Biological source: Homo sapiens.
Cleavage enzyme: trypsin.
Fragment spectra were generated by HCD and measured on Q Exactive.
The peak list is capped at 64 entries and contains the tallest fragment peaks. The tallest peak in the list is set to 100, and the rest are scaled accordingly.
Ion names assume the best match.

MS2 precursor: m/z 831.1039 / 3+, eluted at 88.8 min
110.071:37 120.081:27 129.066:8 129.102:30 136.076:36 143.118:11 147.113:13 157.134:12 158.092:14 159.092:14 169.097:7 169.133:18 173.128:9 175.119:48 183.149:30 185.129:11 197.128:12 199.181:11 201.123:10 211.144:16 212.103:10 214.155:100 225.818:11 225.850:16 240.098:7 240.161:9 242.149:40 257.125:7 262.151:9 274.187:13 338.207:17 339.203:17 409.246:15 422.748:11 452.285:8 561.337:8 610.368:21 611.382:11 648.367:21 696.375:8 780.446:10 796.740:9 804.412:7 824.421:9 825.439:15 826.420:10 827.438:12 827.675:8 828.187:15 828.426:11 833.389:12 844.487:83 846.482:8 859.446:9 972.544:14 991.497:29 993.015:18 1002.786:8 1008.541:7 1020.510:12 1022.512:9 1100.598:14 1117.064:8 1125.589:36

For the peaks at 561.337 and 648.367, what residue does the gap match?
The residue matching the gap of 87.030 is serine (S), residue mass 87.032.

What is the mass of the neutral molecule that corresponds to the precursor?
Mass (neutral) 2490.290 Da, computed as (m/z − 1.00728) × 3.

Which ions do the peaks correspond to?
129.066  b1
136.076  imm(Y)
158.092  y1-NH3
169.133  int(PV-CO)
175.119  y1
183.149  int(IP-CO)
197.128  int(PV)
211.144  int(IP)
214.155  a2
242.149  b2
257.125  int(QQ)
274.187  y2
339.203  b3
422.748  y8²⁺
452.285  b4
561.337  y5
648.367  y6
696.375  y12²⁺
825.439  p-NH3³⁺
844.487  y8
972.544  y9
1020.510  y17²⁺
1117.064  y19-NH3²⁺
1125.589  y19²⁺

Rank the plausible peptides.
(cam)-AIPLPIQM(ox)YYQQQPVSTSVVR [85%]